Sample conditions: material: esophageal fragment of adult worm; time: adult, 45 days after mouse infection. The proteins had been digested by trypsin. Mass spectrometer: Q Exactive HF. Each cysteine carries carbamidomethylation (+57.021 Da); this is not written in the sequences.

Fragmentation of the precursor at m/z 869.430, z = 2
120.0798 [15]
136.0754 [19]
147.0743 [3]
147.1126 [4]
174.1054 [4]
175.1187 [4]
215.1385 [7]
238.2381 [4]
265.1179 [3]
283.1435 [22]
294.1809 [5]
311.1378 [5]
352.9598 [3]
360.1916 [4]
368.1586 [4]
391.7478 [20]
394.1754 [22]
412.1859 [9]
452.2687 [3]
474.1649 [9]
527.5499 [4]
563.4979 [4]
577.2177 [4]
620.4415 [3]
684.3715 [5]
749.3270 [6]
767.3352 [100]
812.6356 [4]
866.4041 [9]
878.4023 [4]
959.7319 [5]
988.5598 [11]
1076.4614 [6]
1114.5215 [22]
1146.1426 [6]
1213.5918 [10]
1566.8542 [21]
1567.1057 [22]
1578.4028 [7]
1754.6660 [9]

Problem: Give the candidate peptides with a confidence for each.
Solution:
- FYTLVTFVPCTDFK (0.99)

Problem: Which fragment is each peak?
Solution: 147.1126: y1, 294.1809: y2, 767.3352: y6, 866.4041: y7, 1114.5215: y9, 1213.5918: y10, 311.1378: b2, 412.1859: b3, 749.3270: y6-H2O, 394.1754: b3-H2O, 283.1435: a2, 215.1385: int. TL, 265.1179: int. YT, 474.1649: int. PCTD, 120.0798: F immonium, 136.0754: Y immonium